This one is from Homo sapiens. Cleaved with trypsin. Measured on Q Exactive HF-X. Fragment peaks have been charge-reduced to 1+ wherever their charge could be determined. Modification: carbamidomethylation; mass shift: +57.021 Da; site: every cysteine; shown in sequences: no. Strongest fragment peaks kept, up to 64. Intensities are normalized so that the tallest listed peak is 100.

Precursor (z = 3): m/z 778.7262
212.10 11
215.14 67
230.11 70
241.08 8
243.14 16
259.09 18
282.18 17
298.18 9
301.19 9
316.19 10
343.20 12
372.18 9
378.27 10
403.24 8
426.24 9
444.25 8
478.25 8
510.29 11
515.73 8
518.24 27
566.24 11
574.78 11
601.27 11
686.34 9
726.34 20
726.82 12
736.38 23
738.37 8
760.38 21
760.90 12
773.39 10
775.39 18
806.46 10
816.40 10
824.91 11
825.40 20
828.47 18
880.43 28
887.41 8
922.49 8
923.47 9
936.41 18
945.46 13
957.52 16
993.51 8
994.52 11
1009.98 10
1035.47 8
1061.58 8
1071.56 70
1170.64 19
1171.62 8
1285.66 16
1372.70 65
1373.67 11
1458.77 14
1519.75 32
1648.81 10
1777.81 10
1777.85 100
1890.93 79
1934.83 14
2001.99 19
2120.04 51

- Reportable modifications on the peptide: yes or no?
  Yes, this peptide carries a SILAC label on K16 and a SILAC label on K20.

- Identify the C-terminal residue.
  K, that is, lysine.

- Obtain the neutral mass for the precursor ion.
  Applying (m/z − 1.00728) × 3 yields 2333.157 Da.

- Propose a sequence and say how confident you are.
  TITQIEEFSDVNEGEK(+4)EVMK(+4)
Est. probability: 99%

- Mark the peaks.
  int TQ-H2O 212.10, b2 215.14, int TQ 230.11, int EE-H2O 241.08, int IE 243.14, int EE 259.09, y2 282.18, b3-H2O 298.18, b3 316.19, int ITQ 343.20, int IEE 372.18, b4-H2O 426.24, b4 444.25, y4 510.29, y13^2 760.38, y14-NH3^2 816.40, y14^2 824.91, y7 828.47, y15-H2O^2 880.43, b8-NH3 945.46, y8 957.52, y17^2 1009.98, y9 1071.56, y10 1170.64, y11 1285.66, y12 1372.70, y13 1519.75, y14 1648.81, y15 1777.85, y16 1890.93, y17-NH3 2001.99, y18 2120.04

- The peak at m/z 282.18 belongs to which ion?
  m/z 282.18 = y2; the last 2 residues (MK), charge 1+.

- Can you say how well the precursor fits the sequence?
  We calculate m/z 778.7256, so the error is +0.8 ppm.